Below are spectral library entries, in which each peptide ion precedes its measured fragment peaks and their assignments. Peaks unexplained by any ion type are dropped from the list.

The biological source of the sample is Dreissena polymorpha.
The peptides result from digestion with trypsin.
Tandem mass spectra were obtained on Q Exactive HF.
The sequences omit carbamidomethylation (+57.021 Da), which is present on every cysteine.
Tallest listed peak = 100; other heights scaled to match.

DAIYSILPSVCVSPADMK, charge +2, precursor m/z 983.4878
- 1503.760 5 (y14)
- 1303.637 24 (y12)
- 1190.555 100 (y11)
- 1172.536 6 (y11-H2O)
- 1093.495 6 (y10)
- 1006.465 6 (y9)
- 907.404 14 (y8)
- 747.370 5 (y7)
- 663.338 5 (b6)
- 648.303 31 (y6)
- 645.323 17 (b6-H2O)
- 630.289 11 (y6-H2O)
- 561.270 43 (y5)
- 550.251 10 (b5)
- 543.260 9 (y5-H2O)
- 532.239 26 (b5-H2O)
- 463.218 8 (b4)
- 444.191 7 (int. PSVC)
- 393.181 5 (y3)
- 364.185 5 (int. IYS)
- 347.139 5 (int. SVC)
- 346.176 14 (int. IYS-H2O)
- 300.155 40 (b3)
- 284.125 7 (int. PAD)
- 278.154 8 (y2)
- 272.160 7 (a3)
- 187.071 9 (b2)
- 136.076 7 (imm(Y))
Probability correct: 99%

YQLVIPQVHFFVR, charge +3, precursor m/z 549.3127
- 1142.644 6 (y9)
- 1029.564 64 (y8)
- 932.512 9 (y7)
- 804.451 22 (y6)
- 705.383 25 (y5)
- 609.319 3 (int. PQVHF)
- 571.825 5 (y9^2+)
- 568.325 12 (y4)
- 515.286 52 (y8^2+)
- 462.246 3 (int. PQVH)
- 421.256 5 (y3)
- 405.214 4 (b3)
- 353.195 4 (y5^2+)
- 325.188 7 (int. PQV)
- 292.129 29 (b2)
- 275.102 8 (b2-NH3)
- 274.187 3 (y2)
- 226.119 26 (int. PQ)
- 213.160 25 (int. LV)
- 198.125 4 (int. PQ-CO)
- 185.165 26 (int. LV-CO)
- 175.119 8 (y1)
- 136.076 100 (imm(Y))
- 120.081 5 (imm(F))
Probability correct: 99%

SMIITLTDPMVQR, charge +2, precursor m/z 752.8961
- 1173.633 12 (y10)
- 1060.545 32 (y9)
- 959.496 12 (y8)
- 846.412 17 (y7)
- 745.368 6 (y6)
- 630.339 100 (y5)
- 613.311 4 (y5-NH3)
- 528.289 5 (b5-H2O)
- 415.200 6 (y7-NH3^2+)
- 332.163 27 (b3)
- 328.223 3 (int. IIT)
- 310.211 5 (int. IIT-H2O)
- 303.176 4 (y2)
- 286.152 3 (y2-NH3)
- 227.175 4 (int. II)
- 219.080 45 (b2)
- 215.139 9 (int. IT)
- 199.180 6 (int. II-CO)
- 197.129 4 (int. IT-H2O)
- 191.085 18 (a2)
- 187.143 5 (int. IT-CO)
- 175.119 17 (y1)
- 104.053 6 (imm(M))
Probability correct: 99%

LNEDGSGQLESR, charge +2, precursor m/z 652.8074
- 1077.485 51 (y10)
- 948.443 64 (y9)
- 833.413 100 (y8)
- 776.399 20 (y7)
- 689.358 53 (y6)
- 504.280 21 (y4)
- 340.150 11 (b3-NH3)
- 262.151 40 (y2)
- 228.134 64 (b2)
- 211.108 36 (b2-NH3)
- 175.120 24 (y1)
Probability correct: 99%

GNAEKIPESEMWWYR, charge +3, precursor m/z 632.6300
- 1283.551 49 (y9)
- 1186.507 9 (y8)
- 1168.488 7 (y8-H2O)
- 1057.457 30 (y7)
- 1055.492 10 (b10)
- 970.419 13 (y6)
- 841.380 55 (y5)
- 710.340 100 (y4)
- 613.332 34 (b6)
- 596.306 26 (b6-NH3)
- 595.322 9 (b6-H2O)
- 524.261 75 (y3)
- 507.233 9 (y3-NH3)
- 500.246 7 (b5)
- 443.177 10 (int. PESE)
- 442.266 15 (int. AEKI)
- 373.164 7 (int. WW)
- 372.151 11 (b4)
- 371.229 10 (int. EKI)
- 355.126 12 (b4-NH3)
- 345.171 9 (int. WW-CO)
- 338.181 34 (y2)
- 321.156 11 (y2-NH3)
- 318.127 9 (int. MW)
- 314.134 7 (int. PES)
- 290.131 11 (int. MW-CO)
- 258.145 7 (int. EK)
- 243.109 11 (b3)
- 240.134 17 (int. EK-H2O)
- 227.103 18 (int. PE)
- 217.081 10 (int. ES)
- 199.107 13 (int. PE-CO)
- 175.119 38 (y1)
- 172.072 45 (b2)
- 159.092 65 (imm(W))
- 155.045 21 (b2-NH3)
Probability correct: 99%